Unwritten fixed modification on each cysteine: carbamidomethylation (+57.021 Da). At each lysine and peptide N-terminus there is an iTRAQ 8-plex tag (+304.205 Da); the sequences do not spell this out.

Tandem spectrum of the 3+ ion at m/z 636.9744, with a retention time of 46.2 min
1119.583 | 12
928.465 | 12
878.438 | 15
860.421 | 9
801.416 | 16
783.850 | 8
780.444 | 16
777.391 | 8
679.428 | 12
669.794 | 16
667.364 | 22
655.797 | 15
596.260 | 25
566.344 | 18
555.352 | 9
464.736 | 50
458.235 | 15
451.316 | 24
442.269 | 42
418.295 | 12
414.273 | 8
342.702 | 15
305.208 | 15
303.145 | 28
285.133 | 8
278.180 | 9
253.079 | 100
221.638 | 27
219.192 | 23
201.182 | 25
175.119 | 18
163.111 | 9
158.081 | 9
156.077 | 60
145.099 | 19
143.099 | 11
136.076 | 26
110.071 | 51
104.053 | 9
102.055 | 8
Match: HIEEDLYDGMVFH
Confidence: almost certain, 99%
Mods: only the fixed ones; Calculated monoisotopic mass: 1907.9031 Da; Explained intensity: 44%; Order taken from the database: E4-D5, L6-V11
Matched peaks: imm. E at 102.055; imm. M at 104.053; imm. H at 110.071; imm. Y at 136.076; y1 at 156.077; b1^2+ at 221.638; b2^2+ at 278.180; y2-H2O at 285.133; y2 at 303.145; b3^2+ at 342.702; a1 at 414.273; b1 at 442.269; b5^2+ at 464.736; b2 at 555.352; b5 at 928.465

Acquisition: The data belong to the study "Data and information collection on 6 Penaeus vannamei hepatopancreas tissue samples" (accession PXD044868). The biological source of the sample is Penaeus vannamei. Sample conditions: material: hepatopancreas; treatment: white spot syndrome virus infection; time: 12 h post infection. The peptides come from proteins digested with trypsin. The measurements were made on Q Exactive HF.